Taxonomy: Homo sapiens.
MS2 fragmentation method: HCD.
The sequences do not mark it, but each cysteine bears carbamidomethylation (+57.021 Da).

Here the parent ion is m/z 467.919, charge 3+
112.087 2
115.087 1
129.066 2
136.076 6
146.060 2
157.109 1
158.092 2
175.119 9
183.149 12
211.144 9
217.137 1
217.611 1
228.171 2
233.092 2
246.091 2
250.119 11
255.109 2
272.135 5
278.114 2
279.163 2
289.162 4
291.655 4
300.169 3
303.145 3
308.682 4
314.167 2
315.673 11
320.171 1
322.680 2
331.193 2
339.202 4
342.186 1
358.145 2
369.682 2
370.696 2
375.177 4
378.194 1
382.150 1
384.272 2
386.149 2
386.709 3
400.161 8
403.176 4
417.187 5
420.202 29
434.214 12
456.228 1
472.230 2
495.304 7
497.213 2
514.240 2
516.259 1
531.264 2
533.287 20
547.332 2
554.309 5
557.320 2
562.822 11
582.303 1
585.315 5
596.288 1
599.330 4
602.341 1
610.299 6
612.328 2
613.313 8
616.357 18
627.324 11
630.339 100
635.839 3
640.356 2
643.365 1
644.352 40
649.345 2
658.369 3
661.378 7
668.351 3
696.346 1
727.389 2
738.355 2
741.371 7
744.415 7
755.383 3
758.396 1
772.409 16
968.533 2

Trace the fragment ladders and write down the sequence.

The precursor is at m/z 467.919, its charge is 3+, and its neutral mass is 1400.735 Da.

Here is the y series, read from the C-terminus and starting from water plus a proton (19.018):
y1 175.119: +156.101 = R
y2 289.162: +114.043 = N
y3 420.202: +131.040 = M
y4 533.287: +113.085 = L/I
y5 630.339: +97.052 = P
y6 758.396: +128.057 = Q
y8 968.533: +210.137 = a gap that could be L/I + P
MH+ - last y ion: 433.21 = a gap, not read here

b ions: N-terminus first, starting mass one proton (1.007):
b2 278.114: +277.107 = a gap that could be N + Y
b3 434.214: +156.100 = R
b4 531.264: +97.050 = P
b5 644.352: +113.088 = L/I
b6 772.409: +128.057 = Q

These singly charged ions give only part of the sequence: {277.107}RPLQPLMNR. Read L as L or I.

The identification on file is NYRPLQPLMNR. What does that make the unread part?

277.107 = NY (calculated 277.106)
Calculated mass 1400.735 Da; observed 1400.735 Da.

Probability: 99%
Fragment annotation: 112.087 [immonium R-NH3], 136.076 [immonium Y], 157.109 [y1-H2O], 158.092 [y1-NH3], 175.119 [y1], 183.149 [internal PL-CO], 211.144 [internal PL], 217.611 [b3^2], 246.091 [internal MN], 250.119 [a2], 272.135 [y2-NH3], 278.114 [b2], 289.162 [y2], 314.167 [b5-NH3^2], 315.673 [y5^2], 320.171 [internal YR], 322.680 [b5^2], 339.202 [internal PLQ], 342.186 [internal PLM], 378.194 [b6-NH3^2], 386.709 [b6^2], 403.176 [y3-NH3], 417.187 [b3-NH3], 420.202 [y3], 434.214 [b3], 456.228 [internal PLMN], 495.304 [internal RPLQ], 514.240 [b4-NH3], 516.259 [y4-NH3], 531.264 [b4], 533.287 [y4], 554.309 [y9-NH3^2], 562.822 [y9^2], 613.313 [y5-NH3], 616.357 [a5], 627.324 [b5-NH3], 630.339 [y5], 635.839 [y10-NH3^2], 644.352 [b5], 741.371 [y6-NH3], 744.415 [a6], 755.383 [b6-NH3], 758.396 [y6], 772.409 [b6], 968.533 [y8]